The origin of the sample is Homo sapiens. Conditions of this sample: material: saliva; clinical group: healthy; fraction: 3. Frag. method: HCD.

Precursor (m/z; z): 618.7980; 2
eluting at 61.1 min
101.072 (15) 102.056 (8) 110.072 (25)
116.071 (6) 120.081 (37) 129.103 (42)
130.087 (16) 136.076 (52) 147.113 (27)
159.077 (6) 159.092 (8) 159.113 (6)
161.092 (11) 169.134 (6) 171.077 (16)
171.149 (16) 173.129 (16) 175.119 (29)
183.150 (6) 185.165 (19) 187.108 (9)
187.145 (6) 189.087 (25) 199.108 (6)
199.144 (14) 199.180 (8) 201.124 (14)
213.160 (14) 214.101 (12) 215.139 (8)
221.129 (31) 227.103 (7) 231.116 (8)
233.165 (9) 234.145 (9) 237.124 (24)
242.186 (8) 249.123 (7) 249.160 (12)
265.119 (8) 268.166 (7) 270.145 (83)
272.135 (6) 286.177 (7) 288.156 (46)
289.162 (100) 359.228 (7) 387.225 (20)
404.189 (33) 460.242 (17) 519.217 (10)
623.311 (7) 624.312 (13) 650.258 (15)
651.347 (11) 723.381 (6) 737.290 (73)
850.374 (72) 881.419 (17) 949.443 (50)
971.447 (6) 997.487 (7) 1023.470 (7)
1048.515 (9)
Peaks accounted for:
- internal-SV-CO, 159.113
- a2, 161.092
- b2-H2O, 171.077
- internal-VV-CO, 171.149
- internal-LS-CO, 173.129
- y1, 175.119
- internal-VL-CO, 185.165
- internal-SV, 187.108
- b2, 189.087
- internal-VV, 199.144
- internal-LS, 201.124
- internal-VL, 213.160
- internal-SVV-H2O, 268.166
- b3-H2O, 270.145
- y2-NH3, 272.135
- internal-SVV, 286.177
- b3, 288.156
- y2, 289.162
- a4, 359.228
- b4, 387.225
- y3, 404.189
- y4, 519.217
- y5, 650.258
- y6, 737.290
- y7, 850.374
- y8, 949.443
- y9, 1048.515
Assignment: TSVVLSMDN[+0.9840]NR
Assignment confidence: 0.99
Modified residues: deamidation on N9
Calculated mass: 1235.5816 Da
Intensity explained: 59%
Measured neutral mass: 1235.581 Da
Order not shown by the fragments: T1-S2